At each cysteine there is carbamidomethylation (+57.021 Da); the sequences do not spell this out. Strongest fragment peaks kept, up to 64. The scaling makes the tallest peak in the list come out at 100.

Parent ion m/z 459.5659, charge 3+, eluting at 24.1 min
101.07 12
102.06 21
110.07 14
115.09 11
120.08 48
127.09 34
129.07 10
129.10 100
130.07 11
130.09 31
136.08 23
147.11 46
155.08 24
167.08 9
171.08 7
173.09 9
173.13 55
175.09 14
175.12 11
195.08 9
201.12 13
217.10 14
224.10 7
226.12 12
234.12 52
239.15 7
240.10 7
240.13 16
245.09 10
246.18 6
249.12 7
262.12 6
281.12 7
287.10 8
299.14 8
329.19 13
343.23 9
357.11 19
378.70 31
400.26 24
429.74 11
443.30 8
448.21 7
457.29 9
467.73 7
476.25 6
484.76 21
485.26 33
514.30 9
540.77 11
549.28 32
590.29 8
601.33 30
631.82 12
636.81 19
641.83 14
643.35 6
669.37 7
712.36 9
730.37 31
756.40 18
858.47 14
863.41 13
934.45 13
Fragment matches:
y1	147.11
y2	246.18
y3	343.23
y4	400.26
y5	514.30
y6	601.33
y7	730.37
y8	858.47
y8^2	429.74
y11^2	631.82
b2	262.12
y1-H2O	129.10
y1-NH3	130.09
y7-H2O	712.36
y9-H2O^2	484.76
y9-NH3^2	485.26
y10-H2O^2	549.28
b2-NH3	245.09
a2	234.12
Q immonium	101.07
E immonium	102.06
F immonium	120.08
Best match: NFEQKESNGPVK
Est. probability: 99%
Next best: nothing close
Modified residues: none
Calculated monoisotopic mass: 1375.6732 Da
Explained intensity: 51%
From protein: Superoxide dismutase [Cu-Zn] (SOD1, P00441)
Organism: Homo sapiens
Measured neutral mass: 1375.676 Da

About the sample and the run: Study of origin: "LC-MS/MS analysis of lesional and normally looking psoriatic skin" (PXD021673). Species of origin: Homo sapiens. Recorded for this sample: material: healthy skin; clinical group: healthy volunteer. Proteins were proteolysed with trypsin. These are HCD spectra acquired on Q Exactive.